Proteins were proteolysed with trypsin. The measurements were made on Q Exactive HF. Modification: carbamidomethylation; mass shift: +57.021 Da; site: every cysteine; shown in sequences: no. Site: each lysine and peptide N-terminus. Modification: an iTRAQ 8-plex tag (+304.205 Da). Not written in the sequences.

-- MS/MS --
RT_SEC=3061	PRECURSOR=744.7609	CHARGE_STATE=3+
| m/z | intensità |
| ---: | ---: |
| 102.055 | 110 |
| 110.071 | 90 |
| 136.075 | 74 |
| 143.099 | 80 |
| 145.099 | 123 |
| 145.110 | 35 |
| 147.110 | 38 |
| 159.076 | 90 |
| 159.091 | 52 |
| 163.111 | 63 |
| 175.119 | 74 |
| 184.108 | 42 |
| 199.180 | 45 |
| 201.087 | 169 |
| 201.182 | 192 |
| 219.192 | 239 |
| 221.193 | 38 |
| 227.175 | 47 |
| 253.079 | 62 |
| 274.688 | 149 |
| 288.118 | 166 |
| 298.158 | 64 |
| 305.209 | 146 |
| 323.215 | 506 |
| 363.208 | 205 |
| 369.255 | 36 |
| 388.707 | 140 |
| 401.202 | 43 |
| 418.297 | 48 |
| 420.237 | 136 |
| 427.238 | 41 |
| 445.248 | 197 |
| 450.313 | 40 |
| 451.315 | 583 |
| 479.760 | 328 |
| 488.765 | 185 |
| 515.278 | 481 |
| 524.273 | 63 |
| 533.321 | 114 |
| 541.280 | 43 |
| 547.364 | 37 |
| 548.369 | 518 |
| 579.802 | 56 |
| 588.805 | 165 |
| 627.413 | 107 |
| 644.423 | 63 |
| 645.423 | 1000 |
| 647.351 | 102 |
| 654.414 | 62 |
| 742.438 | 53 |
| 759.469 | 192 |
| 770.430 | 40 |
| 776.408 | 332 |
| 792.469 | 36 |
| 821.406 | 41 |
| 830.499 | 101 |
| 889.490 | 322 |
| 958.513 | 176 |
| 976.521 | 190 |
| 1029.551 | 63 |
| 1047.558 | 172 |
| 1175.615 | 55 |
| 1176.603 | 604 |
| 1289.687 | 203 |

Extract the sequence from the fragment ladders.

The precursor at m/z 744.7609 with charge 3+ has a neutral mass of 2231.261 Da.

y series read C-terminus first; origin at water plus a proton (19.018):
y1 451.315: +432.297 = K(+304.21)
y2 548.369: +97.054 = P
y3 645.423: +97.054 = P
y4 759.469: +114.046 = N
y5 830.499: +71.030 = A
From: last y ion; to: whole peptide (MH+); difference: 1401.77 = a gap (residues unknown)

Take a proton (1.007) as the start and read the b series from the N-terminus:
b1 420.237: +419.230 = D with the terminal +304.21
b2 533.321: +113.084 = L/I
b4 776.408: +243.087 = a gap that could be D + Q, or E + N, or G + W
b5 889.490: +113.082 = L/I
b6 976.521: +87.031 = S
b7 1047.558: +71.037 = A
b8 1176.603: +129.045 = E
b9 1289.687: +113.084 = L/I

b 1289.687 plus y 830.499 differs from the neutral mass plus two protons by 113.09 = L/I

That gives DL(243.087 Da)LSAELLANPPK; these steps do not settle the rest. L is written for L/I.

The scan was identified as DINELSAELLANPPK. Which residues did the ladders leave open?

NE accounts for the 243.087 gap (calc. 243.086).
The peptide's calculated mass is 2231.262 Da.

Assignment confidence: 99%
Interpreted peaks:
immonium E: 102.055
int SA: 159.076
int LL-28: 199.180
int AE: 201.087
int LL: 227.175
y2^2: 274.688
int SAE: 288.118
tag ion: 305.209
y3^2: 323.215
int ELSA: 401.202
b1: 420.237
y1: 451.315
b2: 533.321
y2: 548.369
y3-18: 627.413
y3: 645.423
y4-17: 742.438
y4: 759.469
b4: 776.408
y5: 830.499
b5: 889.490
b6-18: 958.513
b6: 976.521
b7-18: 1029.551
b7: 1047.558
b8: 1176.603
b9: 1289.687